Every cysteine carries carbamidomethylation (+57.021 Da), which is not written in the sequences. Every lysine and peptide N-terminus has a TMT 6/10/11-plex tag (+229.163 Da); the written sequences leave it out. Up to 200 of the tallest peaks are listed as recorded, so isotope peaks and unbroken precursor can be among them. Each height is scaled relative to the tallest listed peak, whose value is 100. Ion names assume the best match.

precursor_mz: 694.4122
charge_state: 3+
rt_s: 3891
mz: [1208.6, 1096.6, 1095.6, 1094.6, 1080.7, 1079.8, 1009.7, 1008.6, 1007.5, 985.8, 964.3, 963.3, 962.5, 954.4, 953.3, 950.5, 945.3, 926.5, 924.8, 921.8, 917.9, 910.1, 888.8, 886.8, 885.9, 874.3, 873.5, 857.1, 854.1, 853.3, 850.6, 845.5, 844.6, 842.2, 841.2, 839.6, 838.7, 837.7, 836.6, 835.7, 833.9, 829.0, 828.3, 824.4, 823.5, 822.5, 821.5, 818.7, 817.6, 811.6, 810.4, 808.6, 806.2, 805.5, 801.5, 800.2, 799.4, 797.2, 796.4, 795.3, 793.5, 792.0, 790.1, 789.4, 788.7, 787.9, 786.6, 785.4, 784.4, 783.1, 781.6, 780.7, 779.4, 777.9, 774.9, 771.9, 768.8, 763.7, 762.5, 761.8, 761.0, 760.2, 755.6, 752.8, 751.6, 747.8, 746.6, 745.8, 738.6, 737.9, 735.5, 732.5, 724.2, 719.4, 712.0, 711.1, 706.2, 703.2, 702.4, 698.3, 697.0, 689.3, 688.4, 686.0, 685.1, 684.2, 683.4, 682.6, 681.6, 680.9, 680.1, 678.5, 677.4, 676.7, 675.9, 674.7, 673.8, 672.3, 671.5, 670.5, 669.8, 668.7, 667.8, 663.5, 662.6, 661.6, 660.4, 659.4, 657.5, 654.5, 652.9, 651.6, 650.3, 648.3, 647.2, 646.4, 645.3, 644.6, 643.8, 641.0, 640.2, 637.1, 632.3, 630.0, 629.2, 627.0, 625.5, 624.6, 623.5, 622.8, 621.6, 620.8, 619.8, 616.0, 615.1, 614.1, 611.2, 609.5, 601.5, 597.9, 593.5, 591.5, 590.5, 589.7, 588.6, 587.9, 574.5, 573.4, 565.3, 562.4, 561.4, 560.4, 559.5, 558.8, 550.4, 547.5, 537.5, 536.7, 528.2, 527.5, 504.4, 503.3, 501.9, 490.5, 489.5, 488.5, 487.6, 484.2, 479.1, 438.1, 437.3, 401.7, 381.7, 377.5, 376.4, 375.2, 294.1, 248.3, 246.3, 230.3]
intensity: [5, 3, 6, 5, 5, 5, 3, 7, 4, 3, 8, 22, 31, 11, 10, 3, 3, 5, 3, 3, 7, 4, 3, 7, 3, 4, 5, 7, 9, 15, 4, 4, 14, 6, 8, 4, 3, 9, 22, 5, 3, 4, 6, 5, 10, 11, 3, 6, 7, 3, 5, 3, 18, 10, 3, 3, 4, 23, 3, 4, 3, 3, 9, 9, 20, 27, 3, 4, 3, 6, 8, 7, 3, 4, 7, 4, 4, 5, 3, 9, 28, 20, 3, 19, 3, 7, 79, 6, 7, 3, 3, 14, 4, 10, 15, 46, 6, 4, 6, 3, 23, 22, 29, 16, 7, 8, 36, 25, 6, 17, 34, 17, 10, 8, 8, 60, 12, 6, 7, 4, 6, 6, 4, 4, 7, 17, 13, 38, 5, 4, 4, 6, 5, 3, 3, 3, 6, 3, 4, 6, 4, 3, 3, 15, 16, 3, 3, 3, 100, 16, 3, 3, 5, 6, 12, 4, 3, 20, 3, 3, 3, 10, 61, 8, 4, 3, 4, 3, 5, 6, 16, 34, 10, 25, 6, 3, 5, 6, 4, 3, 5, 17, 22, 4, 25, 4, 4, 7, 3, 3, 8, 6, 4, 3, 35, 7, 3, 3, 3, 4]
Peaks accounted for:
* 376.4 = y1
* 489.5 = y2
* 590.5 = y3
* 746.6 = b9^2
* 797.2 = b10^2
* 377.5 = y1 isotope
* 490.5 = y2 isotope
* 591.5 = y3 isotope
Potential peptides:
#1 YVDDIQKGNTIK, 75%
Observed mass: 2080.215 Da

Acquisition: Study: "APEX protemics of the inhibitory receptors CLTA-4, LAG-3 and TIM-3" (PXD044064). Taxonomy: Mus musculus. Conditions of this sample: strain: CL4 TCR transgenic BALB/c; material: CD8+ cytotoxic T cells; medium: IL-2 medium; extract: streptavidin pull-down of APEX2 biotinylated proteins. Peptides were produced with trypsin as the protease. The mass spectrometer used was Orbitrap Fusion, with CID as the fragmentation method. Fragments were measured at unit resolution, so match them within 0.5 m/z.